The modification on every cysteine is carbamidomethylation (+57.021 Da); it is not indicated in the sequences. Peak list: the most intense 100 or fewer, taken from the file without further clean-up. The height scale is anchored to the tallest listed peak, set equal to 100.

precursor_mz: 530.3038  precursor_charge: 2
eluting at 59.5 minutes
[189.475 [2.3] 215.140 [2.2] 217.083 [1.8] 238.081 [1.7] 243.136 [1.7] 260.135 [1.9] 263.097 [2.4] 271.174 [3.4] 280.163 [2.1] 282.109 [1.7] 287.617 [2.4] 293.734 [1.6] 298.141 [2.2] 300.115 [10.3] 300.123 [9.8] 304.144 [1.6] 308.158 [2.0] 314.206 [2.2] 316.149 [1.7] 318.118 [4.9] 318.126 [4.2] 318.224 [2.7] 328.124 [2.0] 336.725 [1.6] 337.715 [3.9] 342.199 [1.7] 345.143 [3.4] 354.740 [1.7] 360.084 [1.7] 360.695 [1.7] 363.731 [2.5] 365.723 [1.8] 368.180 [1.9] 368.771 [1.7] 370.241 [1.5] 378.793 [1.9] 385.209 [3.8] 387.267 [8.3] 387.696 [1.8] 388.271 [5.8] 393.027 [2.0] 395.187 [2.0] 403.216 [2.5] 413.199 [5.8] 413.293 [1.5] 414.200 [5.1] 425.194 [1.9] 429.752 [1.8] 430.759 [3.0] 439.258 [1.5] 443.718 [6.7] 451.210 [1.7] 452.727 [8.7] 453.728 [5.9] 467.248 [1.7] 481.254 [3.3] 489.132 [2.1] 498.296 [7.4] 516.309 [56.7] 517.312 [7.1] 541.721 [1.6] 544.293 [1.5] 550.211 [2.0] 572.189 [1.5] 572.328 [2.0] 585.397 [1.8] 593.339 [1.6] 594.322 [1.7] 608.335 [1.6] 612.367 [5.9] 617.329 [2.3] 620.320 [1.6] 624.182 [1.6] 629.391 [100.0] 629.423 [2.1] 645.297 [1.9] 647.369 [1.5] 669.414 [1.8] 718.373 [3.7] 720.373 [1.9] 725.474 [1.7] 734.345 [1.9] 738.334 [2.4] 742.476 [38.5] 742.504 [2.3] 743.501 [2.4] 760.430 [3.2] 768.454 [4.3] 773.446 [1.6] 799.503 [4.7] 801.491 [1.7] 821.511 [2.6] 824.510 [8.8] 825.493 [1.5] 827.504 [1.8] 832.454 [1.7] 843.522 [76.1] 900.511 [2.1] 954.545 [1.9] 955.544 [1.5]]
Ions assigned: y2-NH3 = 271.17 | b3-H2O = 300.12 | b3 = 318.13 | int IEV = 342.20 | y3-NH3 = 370.24 | y3 = 387.27 | b4-H2O = 413.20 | y4-H2O = 498.30 | y4 = 516.31 | y4 13C = 517.31 | b5 = 544.29 | y5-NH3 = 612.37 | y5 = 629.39 | y6 = 742.48 | y7 = 843.52 | y8-H2O = 954.55 | y8-H2O 13C = 955.54
Sequence: SETLIEVLR (confident, 99%)
Molecular formula: C46H82N12O16 | Bonds covered: 5 of 8 | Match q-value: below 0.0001 | Protein match: Low-density lipoprotein receptor-related protein 2 (LRP2, F1N6H1) | Protein's organism: Bos taurus | Neutral mass: 1058.593 Da | Order not fixed by the main ion series: S1-E2, V7-R9

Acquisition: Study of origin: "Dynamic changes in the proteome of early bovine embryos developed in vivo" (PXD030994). The analysed material came from Bos taurus. The study follows proteome changes across preimplantation development of bovine embryos produced in vivo in superovulated, inseminated donor cows. Pools of embryos at successive stages (8-12 cell, morula, compact morula, blastocyst in these runs) were compared by label-free spectral counting, with pairwise comparisons between consecutive stages. Recorded for this sample: strain: Holstein (donor dams); material: pooled embryos; setting: developed in vivo; time: blastocyst. Proteolysis: trypsin. The instrument was timsTOF Pro.